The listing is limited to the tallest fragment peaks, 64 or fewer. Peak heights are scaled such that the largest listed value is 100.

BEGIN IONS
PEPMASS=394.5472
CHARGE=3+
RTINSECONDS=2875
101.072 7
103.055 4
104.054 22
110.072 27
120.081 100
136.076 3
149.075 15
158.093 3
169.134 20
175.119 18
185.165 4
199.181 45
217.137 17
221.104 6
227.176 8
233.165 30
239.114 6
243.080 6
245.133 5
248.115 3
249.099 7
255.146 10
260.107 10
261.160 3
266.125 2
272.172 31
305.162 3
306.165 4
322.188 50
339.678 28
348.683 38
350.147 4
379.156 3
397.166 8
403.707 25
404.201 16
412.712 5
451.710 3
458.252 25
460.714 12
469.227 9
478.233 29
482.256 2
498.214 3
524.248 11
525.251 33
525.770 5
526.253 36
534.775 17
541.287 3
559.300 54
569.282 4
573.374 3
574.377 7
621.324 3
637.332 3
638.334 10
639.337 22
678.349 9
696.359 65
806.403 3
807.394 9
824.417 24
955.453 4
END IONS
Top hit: LLMQHTWPR
Estimated confidence: 99%
PTMs: none; Mass error: +1.9 ppm; Cleavages seen: 8 of 8; Protein: TELO2-interacting protein 2 (TTI2, Q6NXR4); Location: 412-420; Measured neutral mass: 1180.620 Da
Annotation: 696.359: y5, 559.300: y4, 199.181: a2, 348.683: y5++, 272.172: y2, 478.233: y7++, 339.678: y5-H2O++, 110.072: immonium H, 403.707: y6-H2O++, 458.252: y3, 824.417: y6, 104.054: immonium M, 175.119: y1, 217.137: internal LM-CO, 534.775: y8++, 404.201: y6-NH3++, 260.107: internal MQ, 255.146: y2-NH3, 678.349: y5-H2O, 807.394: y6-NH3, 469.227: y7-H2O++, 227.176: b2, 397.166: internal MQH, 101.072: immonium Q, 239.114: internal HT, 221.104: internal HT-H2O, 525.770: y8-H2O++, 412.712: y6++, 245.133: internal LM, 955.453: y7, 806.403: y6-H2O, 541.287: y4-H2O, 498.214: internal MQHT, 158.093: y1-NH3, 266.125: internal QH

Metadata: Sample species: Homo sapiens. Experimental condition: material: bladder tissue; method: LC-MS/MS, Q Exactive HF. Enzyme used for proteolysis: trypsin. For these spectra the fragmentation method was HCD.